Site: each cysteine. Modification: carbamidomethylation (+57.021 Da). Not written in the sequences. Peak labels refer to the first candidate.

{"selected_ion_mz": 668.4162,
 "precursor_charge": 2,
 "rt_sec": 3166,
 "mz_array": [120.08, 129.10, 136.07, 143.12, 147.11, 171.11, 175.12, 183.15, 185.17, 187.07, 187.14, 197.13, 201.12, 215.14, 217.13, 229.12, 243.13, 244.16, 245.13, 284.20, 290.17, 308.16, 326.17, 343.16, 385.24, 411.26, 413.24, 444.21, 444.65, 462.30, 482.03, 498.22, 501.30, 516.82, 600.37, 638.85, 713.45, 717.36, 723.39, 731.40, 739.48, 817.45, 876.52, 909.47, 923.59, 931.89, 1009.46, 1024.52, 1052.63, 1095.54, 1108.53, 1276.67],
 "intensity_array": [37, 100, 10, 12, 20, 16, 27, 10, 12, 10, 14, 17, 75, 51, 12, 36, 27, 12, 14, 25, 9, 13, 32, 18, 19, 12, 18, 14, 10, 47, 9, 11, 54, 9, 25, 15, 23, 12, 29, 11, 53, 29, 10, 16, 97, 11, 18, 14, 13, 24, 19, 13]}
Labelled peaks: {"y1-H2O": 129.10, "a2": 143.12, "y1": 147.11, "b2": 171.11, "b3": 284.20, "a4": 385.24, "int IVPT": 411.26, "b4": 413.24, "y9^2": 462.30, "y5": 501.30, "y6": 600.37, "y7": 713.45, "y9": 923.59, "y10": 1052.63}
Proposed peptide: LGIEPIIVPTGVK
Conf.: firm
Intensity explained: 39%
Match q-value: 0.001
Species: Caenorhabditis elegans
Observed mass: 1334.818 Da
Order not fixed by the main ion series: L1-G2, P5-I6, P9-V12

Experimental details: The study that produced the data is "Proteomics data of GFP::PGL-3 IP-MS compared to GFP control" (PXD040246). Organism: Caenorhabditis elegans. The sample: material: embryos; treatment: heat stress (26 °C); extract: GFP-Trap immunoprecipitation. The proteins underwent trypsin digestion. Instrument: Orbitrap Exploris 480; fragmentation: HCD.